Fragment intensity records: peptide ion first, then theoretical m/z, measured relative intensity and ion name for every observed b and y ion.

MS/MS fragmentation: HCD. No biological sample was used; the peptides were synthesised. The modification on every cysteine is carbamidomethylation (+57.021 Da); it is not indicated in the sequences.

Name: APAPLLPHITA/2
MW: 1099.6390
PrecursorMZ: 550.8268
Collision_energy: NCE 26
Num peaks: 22
169.097 56 b2
191.103 10 y2
240.134 58 b3
304.187 4 y3
337.187 4 b4
399.237 30 b8 2+
431.263 77 y8 2+
441.246 4 y4
450.271 4 b5
455.779 26 b9 2+
466.782 19 y9 2+
506.303 15 b10 2+
515.308 41 y10 2+
538.298 47 y5
563.355 11 b6
651.382 13 y6
660.408 2 b7
764.466 8 y7
797.467 17 b8
861.519 100 y8
910.551 5 b9
932.556 43 y9

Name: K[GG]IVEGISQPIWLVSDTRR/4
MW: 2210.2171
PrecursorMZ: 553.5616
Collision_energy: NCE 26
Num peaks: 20
356.229 2 b2
377.727 2 b6 2+
414.903 12 y10 3+
421.243 3 b7 2+
423.743 2 y7 2+
432.268 1 y3
455.298 2 b3
485.272 1 b8 2+
516.783 10 y8 2+
573.325 4 y9 2+
584.340 2 b4
621.851 100 y10 2+
641.362 19 b5
685.881 8 y11 2+
729.397 27 y12 2+
754.446 14 b6
814.449 3 y14 2+
841.478 3 b7
878.971 2 y15 2+
969.536 3 b8

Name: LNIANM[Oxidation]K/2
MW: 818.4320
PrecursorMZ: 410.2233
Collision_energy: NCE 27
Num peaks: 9
147.113 6 y1
228.134 100 b2
294.148 13 y2
296.660 4 y5 2+
341.218 7 b3
408.191 38 y3
479.228 89 y4
592.312 84 y5
706.355 57 y6

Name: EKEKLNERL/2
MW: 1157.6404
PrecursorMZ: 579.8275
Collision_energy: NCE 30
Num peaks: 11
258.145 14 b2
288.203 19 y2
386.737 10 y6 2+
387.187 35 b3
451.259 23 y7 2+
514.280 60 b8 2+
515.306 72 y8 2+
531.289 47 y4
644.373 68 y5
772.468 58 y6
901.510 100 y7

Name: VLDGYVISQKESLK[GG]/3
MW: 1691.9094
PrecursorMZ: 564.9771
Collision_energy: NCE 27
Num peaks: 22
213.160 62 b2
261.156 78 y1
328.187 12 b3
374.240 13 y2
385.208 3 b4
461.272 10 y3
467.254 6 y7 2+
523.796 9 y8 2+
548.271 25 b5
573.330 13 y9 2+
590.314 6 y4
647.340 10 b6
654.862 11 y10 2+
683.372 13 y11 2+
718.409 17 y5
740.886 100 y12 2+
797.428 44 y13 2+
846.468 13 y6
847.456 4 b8
933.500 86 y7
1046.584 60 y8
1145.652 19 y9

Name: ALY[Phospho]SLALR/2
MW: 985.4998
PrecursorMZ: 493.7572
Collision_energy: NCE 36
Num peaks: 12
175.119 24 y1
185.128 20 b2
288.203 11 y2
359.240 22 y3
428.158 9 b3
458.239 14 y7 2+
472.324 13 y4
515.190 6 b4
559.356 55 y5
628.274 1 b5
802.386 100 y6
915.470 6 y7

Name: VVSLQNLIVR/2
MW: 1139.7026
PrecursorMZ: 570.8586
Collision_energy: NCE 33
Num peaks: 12
175.119 11 y1
199.144 21 b2
274.187 5 y2
286.176 7 b3
371.732 2 y6 2+
387.271 6 y3
500.355 5 y4
614.398 19 y5
742.457 34 y6
855.541 12 y7
942.573 100 y8
1041.641 6 y9

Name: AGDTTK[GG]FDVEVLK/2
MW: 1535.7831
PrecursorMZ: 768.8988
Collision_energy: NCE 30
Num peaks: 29
129.066 7 b2
147.113 42 y1
244.093 26 b3
260.197 54 y2
345.140 18 b4
359.265 24 y3
418.201 2 b7 2+
446.188 9 b5
488.308 25 y4
525.249 2 b9 2+
546.308 16 y8 2+
587.376 27 y5
589.770 5 b10 2+
596.832 26 y9 2+
647.356 20 y10 2+
688.326 19 b6
702.403 42 y6
704.870 11 y11 2+
733.380 14 y12 2+
835.394 10 b7
849.472 100 y7
950.421 8 b8
1049.490 7 b9
1091.609 47 y8
1178.532 12 b10
1192.657 27 y9
1277.601 9 b11
1293.705 5 y10
1390.685 3 b12

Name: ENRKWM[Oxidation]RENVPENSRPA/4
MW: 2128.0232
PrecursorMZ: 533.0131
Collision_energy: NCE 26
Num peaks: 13
385.693 88 y7 2+
420.868 12 b9 3+
430.241 19 y4
453.891 44 b10 3+
486.242 19 b11 3+
529.256 100 b12 3+
544.284 62 y5
567.271 12 b13 3+
630.799 19 b9 2+
673.326 19 y6
680.333 75 b10 2+
770.379 31 y7
793.381 12 b12 2+

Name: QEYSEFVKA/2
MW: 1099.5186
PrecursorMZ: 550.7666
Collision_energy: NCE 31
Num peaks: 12
218.150 100 y2
258.108 17 b2
317.218 22 y3
421.172 4 b3
422.216 5 y7 2+
464.287 24 y4
506.243 11 b8 2+
593.329 21 y5
680.361 58 y6
784.315 3 b6
843.425 40 y7
972.467 6 y8